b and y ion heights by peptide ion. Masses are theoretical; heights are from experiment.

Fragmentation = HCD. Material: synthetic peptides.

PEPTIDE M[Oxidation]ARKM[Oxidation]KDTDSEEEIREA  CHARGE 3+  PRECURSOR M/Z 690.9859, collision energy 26
555.2575 100 <b9 2+>; 663.2949 50 <b11 2+>; 792.3375 50 <b13 2+>
962.4425 50 <y8>

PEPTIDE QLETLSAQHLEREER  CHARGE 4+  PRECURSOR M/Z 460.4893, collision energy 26
175.1190 3 <y1>; 242.1499 2 <b2>; 304.1616 6 <y2>
323.5018 5 <y7 3+>; 359.6776 3 <y5 2+>; 366.1880 1 <y8 3+>
389.8670 10 <y9 3+>; 416.2196 9 <y6 2+>; 418.8777 51 <y10 3+>
456.5724 23 <y11 3+>; 484.7491 28 <y7 2+>; 490.2549 13 <y12 3+>
533.2692 5 <y13 3+>; 548.7783 22 <y8 2+>; 584.2969 31 <y9 2+>
589.3052 1 <y4>; 627.8129 100 <y10 2+>; 684.3549 18 <y11 2+>
734.8788 9 <y12 2+>; 799.4001 2 <y13 2+>

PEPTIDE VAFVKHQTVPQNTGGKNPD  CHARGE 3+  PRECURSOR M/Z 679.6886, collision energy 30
134.0448 4 <y1>; 171.1128 18 <b2>; 231.0975 79 <y2>
318.1812 14 <b3>; 344.6667 2 <y7 2+>; 345.1405 11 <y3>
405.7347 4 <b7 2+>; 417.2496 5 <b4>; 456.2585 17 <b8 2+>
473.2354 2 <y4>; 514.2438 100 <y10 2+>; 530.2569 5 <y5>
563.7780 3 <y11 2+>; 587.2784 17 <y6>; 618.3484 7 <b11 2+>
675.3699 7 <b12 2+>; 688.3260 12 <y7>; 725.8937 4 <b13 2+>
802.3690 23 <y8>; 810.4621 9 <b7>; 810.9081 4 <y15 2+>
846.9626 4 <b16 2+>; 860.4423 3 <y16 2+>; 903.9841 13 <b17 2+>
911.5098 12 <b8>; 930.4276 5 <y9>; 933.9765 6 <y17 2+>
1010.5782 48 <b9>; 1027.4803 38 <y10>